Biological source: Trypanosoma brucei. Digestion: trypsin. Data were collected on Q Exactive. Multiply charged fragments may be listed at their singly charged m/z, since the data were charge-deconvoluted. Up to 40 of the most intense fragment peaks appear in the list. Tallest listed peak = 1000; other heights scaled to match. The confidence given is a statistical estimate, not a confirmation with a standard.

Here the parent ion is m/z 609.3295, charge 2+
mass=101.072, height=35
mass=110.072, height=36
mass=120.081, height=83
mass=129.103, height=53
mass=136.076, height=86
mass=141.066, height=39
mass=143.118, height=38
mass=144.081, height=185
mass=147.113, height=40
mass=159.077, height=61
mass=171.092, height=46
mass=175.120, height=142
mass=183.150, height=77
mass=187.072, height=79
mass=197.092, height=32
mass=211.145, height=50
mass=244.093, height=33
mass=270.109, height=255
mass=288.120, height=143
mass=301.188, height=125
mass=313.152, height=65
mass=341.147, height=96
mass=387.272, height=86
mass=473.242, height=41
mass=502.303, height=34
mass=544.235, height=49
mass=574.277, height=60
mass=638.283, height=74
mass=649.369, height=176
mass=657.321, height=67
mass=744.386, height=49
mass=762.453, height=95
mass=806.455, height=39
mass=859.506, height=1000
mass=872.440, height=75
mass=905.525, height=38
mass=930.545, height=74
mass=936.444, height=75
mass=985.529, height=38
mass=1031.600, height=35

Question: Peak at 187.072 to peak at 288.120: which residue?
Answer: Measured gap 101.048 versus residue mass 101.048: a match to threonine (T).

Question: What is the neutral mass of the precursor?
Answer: 1216.644 Da, calculated as (m/z − 1.00728) × 2.

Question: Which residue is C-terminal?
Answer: Arginine (R).

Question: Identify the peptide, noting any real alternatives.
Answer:
* ADTAPLFDVLR (0.99)

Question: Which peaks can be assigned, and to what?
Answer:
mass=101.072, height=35 unknown
mass=110.072, height=36 unknown
mass=120.081, height=83 Imm-F
mass=129.103, height=53 unknown
mass=136.076, height=86 unknown
mass=141.066, height=39 unknown
mass=143.118, height=38 unknown
mass=144.081, height=185 unknown
mass=147.113, height=40 unknown
mass=159.077, height=61 a2
mass=171.092, height=46 unknown
mass=175.120, height=142 y1
mass=183.150, height=77 int. PL-28
mass=187.072, height=79 b2
mass=197.092, height=32 unknown
mass=211.145, height=50 int. PL
mass=244.093, height=33 unknown
mass=270.109, height=255 b3-18
mass=288.120, height=143 b3
mass=301.188, height=125 unknown
mass=313.152, height=65 unknown
mass=341.147, height=96 b4-18
mass=387.272, height=86 y3
mass=473.242, height=41 int. PLFD
mass=502.303, height=34 y4
mass=544.235, height=49 unknown
mass=574.277, height=60 unknown
mass=638.283, height=74 unknown
mass=649.369, height=176 y5
mass=657.321, height=67 unknown
mass=744.386, height=49 unknown
mass=762.453, height=95 y6
mass=806.455, height=39 unknown
mass=859.506, height=1000 y7
mass=872.440, height=75 unknown
mass=905.525, height=38 unknown
mass=930.545, height=74 y8
mass=936.444, height=75 unknown
mass=985.529, height=38 unknown
mass=1031.600, height=35 y9

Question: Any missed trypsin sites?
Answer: None were missed.

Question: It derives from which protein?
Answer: Protein transport protein SEC23 (Tb10.6k15.2840, Q38AJ0), residues 513 to 523.

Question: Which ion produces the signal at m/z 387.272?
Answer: It is y3 at m/z 387.272: the last 3 residues (VLR), charge 1+.